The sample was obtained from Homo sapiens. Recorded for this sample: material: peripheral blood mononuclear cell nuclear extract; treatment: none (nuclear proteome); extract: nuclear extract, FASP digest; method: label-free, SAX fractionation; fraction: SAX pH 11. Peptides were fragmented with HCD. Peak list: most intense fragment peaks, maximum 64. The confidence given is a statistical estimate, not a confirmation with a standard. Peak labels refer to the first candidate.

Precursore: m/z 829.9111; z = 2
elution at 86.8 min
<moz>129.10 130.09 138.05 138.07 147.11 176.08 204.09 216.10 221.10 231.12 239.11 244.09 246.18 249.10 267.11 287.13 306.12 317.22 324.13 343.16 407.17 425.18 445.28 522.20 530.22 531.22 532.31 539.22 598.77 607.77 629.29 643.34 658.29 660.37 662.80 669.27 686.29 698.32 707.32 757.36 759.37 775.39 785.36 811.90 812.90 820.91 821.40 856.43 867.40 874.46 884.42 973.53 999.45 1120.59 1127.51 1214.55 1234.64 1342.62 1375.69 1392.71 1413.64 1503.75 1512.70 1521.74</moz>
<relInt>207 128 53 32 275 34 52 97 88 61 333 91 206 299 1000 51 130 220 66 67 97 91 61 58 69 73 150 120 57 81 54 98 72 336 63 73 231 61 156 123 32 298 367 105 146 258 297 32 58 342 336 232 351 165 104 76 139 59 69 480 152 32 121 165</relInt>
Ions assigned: y1-H2O at 129.10 | y1-NH3 at 130.09 | y1 at 147.11 | internal TN at 216.10 | a2 at 239.11 | internal DQ at 244.09 | y2 at 246.18 | b2-H2O at 249.10 | b2 at 267.11 | internal SQA at 287.13 | b3-H2O at 306.12 | y3 at 317.22 | b3 at 324.13 | internal VDQ at 343.16 | b4-H2O at 407.17 | b4 at 425.18 | y4 at 445.28 | b5-NH3 at 522.20 | y5 at 532.31 | b5 at 539.22 | b11-H2O 2+ at 598.77 | b11 2+ at 607.77 | y6-NH3 at 643.34 | a6 at 658.29 | y6 at 660.37 | b12-H2O 2+ at 662.80 | b6-NH3 at 669.27 | b6 at 686.29 | b13-H2O 2+ at 698.32 | b13 2+ at 707.32 | a7 at 757.36 | y7 at 775.39 | b7 at 785.36 | precursor-H2O 2+ at 820.91 | precursor-NH3 2+ at 821.40 | a8 at 856.43 | b8-NH3 at 867.40 | y8 at 874.46 | b8 at 884.42 | y9 at 973.53 | b9 at 999.45 | y10 at 1120.59 | b10 at 1127.51 | b11 at 1214.55 | y11 at 1234.64 | y13-NH3 at 1375.69 | y13 at 1392.71 | b13 at 1413.64 | y14-H2O at 1503.75 | b14 at 1512.70 | y14 at 1521.74
Sequence: HEGTNFVVDQSQAVK
Confidence: 99%
Modified residues: none
Chemical formula: C71H111N21O25
Calculated monoisotopic mass: 1657.8060 Da
Mass error: +1.0 ppm
Share of listed intensity explained: 91%
Bonds covered: 14 of 14